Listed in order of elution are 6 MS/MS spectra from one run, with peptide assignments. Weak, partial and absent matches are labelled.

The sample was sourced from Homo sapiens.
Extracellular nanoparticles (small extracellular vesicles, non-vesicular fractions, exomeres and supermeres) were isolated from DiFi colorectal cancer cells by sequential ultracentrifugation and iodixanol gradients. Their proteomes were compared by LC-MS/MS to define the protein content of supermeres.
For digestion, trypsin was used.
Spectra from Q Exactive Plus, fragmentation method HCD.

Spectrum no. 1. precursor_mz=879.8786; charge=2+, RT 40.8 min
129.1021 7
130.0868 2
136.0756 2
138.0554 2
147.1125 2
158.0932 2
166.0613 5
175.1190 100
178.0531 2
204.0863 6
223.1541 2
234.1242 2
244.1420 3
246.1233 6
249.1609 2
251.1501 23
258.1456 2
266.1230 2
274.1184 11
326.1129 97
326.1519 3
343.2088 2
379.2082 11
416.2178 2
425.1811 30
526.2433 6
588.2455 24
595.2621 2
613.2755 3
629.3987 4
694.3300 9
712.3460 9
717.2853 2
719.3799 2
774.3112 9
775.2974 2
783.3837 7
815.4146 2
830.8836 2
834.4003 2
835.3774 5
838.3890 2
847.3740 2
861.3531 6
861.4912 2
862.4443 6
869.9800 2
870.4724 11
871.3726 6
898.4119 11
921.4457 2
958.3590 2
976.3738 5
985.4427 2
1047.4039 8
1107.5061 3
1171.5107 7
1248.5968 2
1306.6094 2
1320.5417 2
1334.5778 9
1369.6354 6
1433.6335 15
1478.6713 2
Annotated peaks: 136.0756 [imm(Y)] | 158.0932 [y1-NH3] | 175.1190 [y1] | 223.1541 [a2] | 251.1501 [b2] | 258.1456 [internal-SVA] | 266.1230 [internal-HQ] | 326.1129 [y2] | 379.2082 [b3] | 425.1811 [y3] | 526.2433 [b4] | 588.2455 [y4] | 595.2621 [b5-H2O] | 613.2755 [b5] | 694.3300 [b6-H2O] | 712.3460 [b6] | 717.2853 [y5] | 719.3799 [b7-CH4SO] | 774.3112 [y6] | 783.3837 [b7] | 861.3531 [y7] | 871.3726 [p-NH3²⁺] | 898.4119 [b8] | 921.4457 [b9-CH4SO] | 958.3590 [y8-H2O] | 976.3738 [y8] | 985.4427 [b9] | 1047.4039 [y9] | 1107.5061 [b11-CH4SO] | 1171.5107 [b11] | 1334.5778 [b12] | 1369.6354 [b13-CH4SO] | 1433.6335 [b13]
First choice: LHQM(+15.99)SVADSGEYVC(+47.98)R
Certainty: strong
Other contenders: none
Matched intensity: 80%

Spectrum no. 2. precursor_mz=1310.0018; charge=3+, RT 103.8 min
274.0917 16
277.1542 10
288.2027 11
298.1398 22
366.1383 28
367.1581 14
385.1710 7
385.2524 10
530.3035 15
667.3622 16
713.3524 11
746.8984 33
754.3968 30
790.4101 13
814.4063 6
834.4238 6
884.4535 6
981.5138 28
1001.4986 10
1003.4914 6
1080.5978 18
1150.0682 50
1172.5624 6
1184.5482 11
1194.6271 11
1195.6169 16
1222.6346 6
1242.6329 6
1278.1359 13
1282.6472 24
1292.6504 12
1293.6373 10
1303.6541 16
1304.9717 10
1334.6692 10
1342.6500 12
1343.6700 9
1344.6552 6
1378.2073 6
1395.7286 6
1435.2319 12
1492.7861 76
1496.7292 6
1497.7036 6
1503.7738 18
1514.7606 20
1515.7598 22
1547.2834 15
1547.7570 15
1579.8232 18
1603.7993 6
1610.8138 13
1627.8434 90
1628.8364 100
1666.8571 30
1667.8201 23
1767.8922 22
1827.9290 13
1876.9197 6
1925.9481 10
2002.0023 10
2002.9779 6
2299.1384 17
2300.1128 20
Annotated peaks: 277.1542 [b2] | 288.2027 [y2] | 298.1398 [internal-PAE] | 385.1710 [internal-PAES] | 530.3035 [y4] | 667.3622 [y5] | 713.3524 [b13-H2O²⁺] | 746.8984 [y13²⁺] | 754.3968 [y6] | 790.4101 [y14²⁺] | 814.4063 [b15²⁺] | 834.4238 [b7] | 884.4535 [y16²⁺] | 981.5138 [y8] | 1001.4986 [y18²⁺] | 1080.5978 [y9] | 1150.0682 [y21²⁺] | 1172.5624 [b10] | 1195.6169 [y10] | 1282.6472 [y11] | 1292.6504 [y24²⁺] | 1303.6541 [p-NH3³⁺] | 1342.6500 [b12] | 1395.7286 [y12] | 1492.7861 [y13] | 1496.7292 [b14-H2O] | 1497.7036 [b14-NH3] | 1514.7606 [b14] | 1515.7598 [b14 13C] | 1579.8232 [y14] | 1610.8138 [b15-NH3] | 1627.8434 [b15] | 1628.8364 [b15 13C] | 1666.8571 [y15] | 1767.8922 [y16] | 2002.0023 [y18] | 2299.1384 [y21]
First choice: YLESLDLSHNGLTALPAESFTSSPLSDVNLSHNQLR at M+2
Certainty: strong
Other contenders: YLESLDLSHN(+0.98)GLTALPAESFTSSPLSDVNLSHNQLR at M+1 - very weak
Matched intensity: 72%

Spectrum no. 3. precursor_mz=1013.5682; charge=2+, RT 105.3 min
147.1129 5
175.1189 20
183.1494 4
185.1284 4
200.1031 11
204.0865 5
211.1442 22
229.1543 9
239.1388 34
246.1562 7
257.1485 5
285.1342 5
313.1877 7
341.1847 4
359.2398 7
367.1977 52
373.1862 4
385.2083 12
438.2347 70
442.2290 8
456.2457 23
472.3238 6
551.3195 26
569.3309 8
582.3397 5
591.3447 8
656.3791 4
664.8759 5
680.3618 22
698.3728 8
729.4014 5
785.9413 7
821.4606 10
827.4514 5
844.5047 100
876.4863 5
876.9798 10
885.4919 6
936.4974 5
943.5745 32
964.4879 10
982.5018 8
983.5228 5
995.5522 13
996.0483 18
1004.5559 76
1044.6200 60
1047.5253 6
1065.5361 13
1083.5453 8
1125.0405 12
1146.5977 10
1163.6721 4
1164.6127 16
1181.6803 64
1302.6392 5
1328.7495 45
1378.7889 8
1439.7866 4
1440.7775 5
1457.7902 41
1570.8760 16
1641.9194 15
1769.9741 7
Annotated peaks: 175.1189 [y1] | 185.1284 [internal-AL] | 200.1031 [internal-QA] | 229.1543 [a2] | 239.1388 [b2-H2O] | 246.1562 [y2] | 257.1485 [b2] | 285.1342 [internal-FH] | 313.1877 [internal-LQA] | 359.2398 [y3] | 367.1977 [b3-H2O] | 373.1862 [internal-PFQ] | 385.2083 [b3] | 438.2347 [b4-H2O] | 442.2290 [internal-QALE] | 456.2457 [b4] | 472.3238 [y4] | 551.3195 [b5-H2O] | 569.3309 [b5] | 582.3397 [y10-H2O²⁺] | 591.3447 [y10²⁺] | 664.8759 [y11²⁺] | 680.3618 [b6-H2O] | 698.3728 [b6] | 729.4014 [y12²⁺] | 785.9413 [y13²⁺] | 821.4606 [y14²⁺] | 844.5047 [y7] | 876.4863 [y15-H2O²⁺] | 876.9798 [y15-NH3²⁺] | 885.4919 [y15²⁺] | 943.5745 [y8] | 964.4879 [b8-H2O] | 982.5018 [b8] | 1004.5559 [p-H2O²⁺] | 1044.6200 [y9] | 1065.5361 [b9-H2O] | 1083.5453 [b9] | 1163.6721 [y10-H2O] | 1164.6127 [b10-H2O] | 1181.6803 [y10] | 1328.7495 [y11] | 1439.7866 [y12-H2O] | 1440.7775 [y12-NH3] | 1457.7902 [y12] | 1570.8760 [y13] | 1641.9194 [y14] | 1769.9741 [y15]
First choice: (+42.01)-TLQALEFHTVPFQLLAR
Certainty: very weak
Other contenders: none

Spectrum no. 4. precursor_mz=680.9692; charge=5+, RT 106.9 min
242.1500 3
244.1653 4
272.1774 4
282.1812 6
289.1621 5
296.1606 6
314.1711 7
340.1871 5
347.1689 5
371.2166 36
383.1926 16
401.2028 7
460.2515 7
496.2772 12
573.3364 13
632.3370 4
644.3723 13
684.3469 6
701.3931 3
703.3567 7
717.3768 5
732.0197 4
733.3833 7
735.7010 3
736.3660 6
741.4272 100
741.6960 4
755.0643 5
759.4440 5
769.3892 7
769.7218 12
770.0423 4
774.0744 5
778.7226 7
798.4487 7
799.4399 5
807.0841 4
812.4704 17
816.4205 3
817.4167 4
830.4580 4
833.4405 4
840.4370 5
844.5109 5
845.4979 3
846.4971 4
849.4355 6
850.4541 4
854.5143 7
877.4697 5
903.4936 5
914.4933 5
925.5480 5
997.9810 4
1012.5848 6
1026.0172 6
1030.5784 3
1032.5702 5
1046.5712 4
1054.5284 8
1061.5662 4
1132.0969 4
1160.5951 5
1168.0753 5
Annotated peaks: none
First choice: no peptide assigned

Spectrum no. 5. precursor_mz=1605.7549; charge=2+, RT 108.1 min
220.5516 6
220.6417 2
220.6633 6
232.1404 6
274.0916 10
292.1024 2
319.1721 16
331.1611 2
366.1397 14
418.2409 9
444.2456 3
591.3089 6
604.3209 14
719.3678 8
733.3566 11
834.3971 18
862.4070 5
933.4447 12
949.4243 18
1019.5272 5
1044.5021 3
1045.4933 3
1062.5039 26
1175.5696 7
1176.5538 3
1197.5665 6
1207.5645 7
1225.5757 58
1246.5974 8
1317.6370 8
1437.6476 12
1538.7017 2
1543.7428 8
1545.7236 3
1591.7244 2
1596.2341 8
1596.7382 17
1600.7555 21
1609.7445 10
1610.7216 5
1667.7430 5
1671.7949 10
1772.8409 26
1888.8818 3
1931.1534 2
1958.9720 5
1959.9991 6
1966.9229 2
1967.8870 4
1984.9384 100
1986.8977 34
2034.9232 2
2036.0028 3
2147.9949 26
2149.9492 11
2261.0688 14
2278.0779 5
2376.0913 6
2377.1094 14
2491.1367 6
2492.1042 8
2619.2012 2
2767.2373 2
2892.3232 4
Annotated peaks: 232.1404 [y2] | 319.1721 [y3] | 331.1611 [b3] | 418.2409 [y4] | 444.2456 [b4] | 591.3089 [b5] | 604.3209 [y5] | 719.3678 [b6] | 733.3566 [y6] | 834.3971 [b7] | 862.4070 [y7] | 933.4447 [y8] | 949.4243 [b8] | 1044.5021 [b9-H2O] | 1045.4933 [b9-NH3] | 1062.5039 [b9] | 1175.5696 [y10] | 1207.5645 [b10-H2O] | 1225.5757 [b10] | 1246.5974 [y11] | 1317.6370 [y12] | 1437.6476 [b12] | 1538.7017 [b13] | 1543.7428 [y14] | 1591.7244 [b14-H2O] | 1596.2341 [p-H2O²⁺] | 1596.7382 [p-NH3²⁺] | 1600.7555 [y15] | 1609.7445 [b14] | 1671.7949 [y16] | 1772.8409 [y17] | 1966.9229 [y19-H2O] | 1967.8870 [y19-NH3] | 1984.9384 [y19] | 2034.9232 [b19] | 2147.9949 [b20] | 2261.0688 [y21] | 2376.0913 [y22] | 2377.1094 [y22 13C] | 2491.1367 [y23] | 2619.2012 [y24]
First choice: KSDLFQDDLYPDTAGPEAALEAEEWVSGR at M+1
Certainty: very strong
Other contenders: none
Matched intensity: 78%

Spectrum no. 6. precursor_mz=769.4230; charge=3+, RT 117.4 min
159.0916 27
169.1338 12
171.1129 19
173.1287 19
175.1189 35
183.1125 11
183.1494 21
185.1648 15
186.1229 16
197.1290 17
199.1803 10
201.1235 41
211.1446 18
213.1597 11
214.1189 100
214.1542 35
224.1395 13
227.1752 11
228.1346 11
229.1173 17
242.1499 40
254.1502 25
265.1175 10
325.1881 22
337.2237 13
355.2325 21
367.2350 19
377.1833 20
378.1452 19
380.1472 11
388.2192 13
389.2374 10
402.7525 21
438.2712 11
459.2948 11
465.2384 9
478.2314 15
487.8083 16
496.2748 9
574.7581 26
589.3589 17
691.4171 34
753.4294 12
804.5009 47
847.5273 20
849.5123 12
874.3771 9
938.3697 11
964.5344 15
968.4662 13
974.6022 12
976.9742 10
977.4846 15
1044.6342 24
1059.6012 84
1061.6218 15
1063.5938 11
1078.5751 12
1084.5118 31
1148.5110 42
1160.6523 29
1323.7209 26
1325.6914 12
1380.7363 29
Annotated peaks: 186.1229 [y2-H2O] | 254.1502 [b2] | 367.2350 [b3] | 388.2192 [y4] | 574.7581 [y10²⁺] | 691.4171 [b6] | 804.5009 [b7] | 874.3771 [y8-CH4SO] | 938.3697 [y8] | 974.6022 [b9] | 1084.5118 [y10-CH4SO] | 1148.5110 [y10]
First choice: (+26.02)-LNLPINIIGLAPLC(+57.02)ENM(+15.99)PSGK
Certainty: very weak
Other contenders: none